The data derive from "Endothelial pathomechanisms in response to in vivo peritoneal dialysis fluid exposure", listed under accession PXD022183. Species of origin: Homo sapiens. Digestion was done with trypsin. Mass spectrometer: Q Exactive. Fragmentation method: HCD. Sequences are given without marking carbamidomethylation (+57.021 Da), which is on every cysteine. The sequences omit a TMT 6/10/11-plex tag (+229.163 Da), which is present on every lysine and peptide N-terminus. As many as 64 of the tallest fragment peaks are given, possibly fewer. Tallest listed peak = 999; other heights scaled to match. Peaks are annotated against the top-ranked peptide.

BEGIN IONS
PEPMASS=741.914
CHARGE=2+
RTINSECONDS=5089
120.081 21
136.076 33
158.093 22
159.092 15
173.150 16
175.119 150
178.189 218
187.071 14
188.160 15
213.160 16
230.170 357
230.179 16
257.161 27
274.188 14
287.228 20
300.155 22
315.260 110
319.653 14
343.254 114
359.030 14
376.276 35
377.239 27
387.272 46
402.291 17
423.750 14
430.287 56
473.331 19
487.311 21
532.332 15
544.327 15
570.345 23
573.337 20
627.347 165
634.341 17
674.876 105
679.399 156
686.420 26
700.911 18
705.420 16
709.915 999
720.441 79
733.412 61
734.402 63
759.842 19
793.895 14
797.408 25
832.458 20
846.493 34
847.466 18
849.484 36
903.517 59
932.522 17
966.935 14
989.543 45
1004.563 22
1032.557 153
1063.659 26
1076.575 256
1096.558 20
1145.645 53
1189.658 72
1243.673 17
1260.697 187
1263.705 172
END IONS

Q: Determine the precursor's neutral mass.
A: M = (m/z − 1.00728) × 2 = 1481.813 Da.

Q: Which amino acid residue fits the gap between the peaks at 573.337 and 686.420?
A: The gap equals 113.083 and corresponds to leucine or isoleucine (L/I), which has a residue mass of 113.084.

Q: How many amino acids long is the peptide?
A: 11 residues long.

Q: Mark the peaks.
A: y1 175.12, y2 274.19, y3 387.27, y5 573.34, y6 686.42, y7 849.48, b1 343.25, b2 430.29, b3 487.31, b4 634.34, b5 797.41, b8 1096.56, y1-NH3 158.09, y2-NH3 257.16, y7-NH3 832.46, y8-CH4SO 932.52, y9-CH4SO 989.54, y10-CH4SO 1076.58, b4-CH4SO 570.35, b5-CH4SO 733.41, b6-CH4SO 846.49, b7-CH4SO 903.52, b8-CH4SO 1032.56, b9-CH4SO 1145.65, a1 315.26, a2 402.29, p-CH4SO²⁺ 709.92, Y immonium 136.08, tag ion 230.17

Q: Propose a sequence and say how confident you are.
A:
1. ISGM[Oxidation]YLGEIVR - very high

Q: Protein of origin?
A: Hexokinase-3 (HK3, P52790), residues 751 to 761 (shared; other genes: 2).

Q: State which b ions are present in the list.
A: b1, b2, b3, b4, b5 and b8.

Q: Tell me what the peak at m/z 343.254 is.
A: The identity of the m/z 343.254 peak is b1: the first residue (I), charge 1+.

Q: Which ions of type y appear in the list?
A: y1, y2, y3, y5, y6 and y7.